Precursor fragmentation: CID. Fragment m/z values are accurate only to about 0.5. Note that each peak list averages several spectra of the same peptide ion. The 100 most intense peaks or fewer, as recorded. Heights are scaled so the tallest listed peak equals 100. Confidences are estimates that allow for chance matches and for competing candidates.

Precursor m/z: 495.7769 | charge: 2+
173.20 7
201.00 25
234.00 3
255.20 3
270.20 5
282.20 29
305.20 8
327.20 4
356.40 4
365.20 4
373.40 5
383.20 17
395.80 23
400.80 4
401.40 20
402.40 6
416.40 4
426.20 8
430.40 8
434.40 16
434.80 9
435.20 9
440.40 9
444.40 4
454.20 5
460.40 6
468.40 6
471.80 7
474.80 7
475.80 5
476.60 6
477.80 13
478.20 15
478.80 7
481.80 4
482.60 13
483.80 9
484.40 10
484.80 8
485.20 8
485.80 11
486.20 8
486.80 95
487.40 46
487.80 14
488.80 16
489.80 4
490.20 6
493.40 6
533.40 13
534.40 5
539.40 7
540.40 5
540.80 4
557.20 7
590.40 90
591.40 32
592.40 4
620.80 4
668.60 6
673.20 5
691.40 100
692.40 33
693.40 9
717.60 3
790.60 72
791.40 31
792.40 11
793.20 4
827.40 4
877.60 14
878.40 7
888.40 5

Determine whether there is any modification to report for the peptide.
None.

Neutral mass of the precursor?
989.539 Da = 2 × (m/z − 1.00728).

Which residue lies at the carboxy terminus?
Lysine (K).

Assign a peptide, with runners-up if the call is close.
1. LSVTGVEASK | almost certain, 99%

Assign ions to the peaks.
691.40 [y7], 486.80 [precursor-H2O++], 590.40 [y6], 790.60 [y8], 692.40 [y7 iso1], 591.40 [y6 iso1], 791.40 [y8 iso1], 282.20 [b3-H2O], 201.00 [b2], 395.80 [y8++], 401.40 [b4], 383.20 [b4-H2O], 434.40 [y4], 877.60 [y9], 533.40 [y5], 440.40 [b5-H2O], 430.40 [a5 or y9-H2O++], 305.20 [y3], 173.20 [a2], 878.40 [y9 iso1], 539.40 [b6-H2O], 668.60 [b7-H2O], 402.40 [b4 iso1], 373.40 [a4], 534.40 [y5 iso1], 416.40 [y4-H2O]

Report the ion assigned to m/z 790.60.
Peak at m/z 790.60, assigned y8: the last 8 residues (VTGVEASK), charge 1+.

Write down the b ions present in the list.
b2 and b4.

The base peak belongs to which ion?
That peak, m/z 691.40, is y7: the last 7 residues (TGVEASK), charge 1+.

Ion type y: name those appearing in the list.
y3, y4, y5, y6, y7, y8 and y9.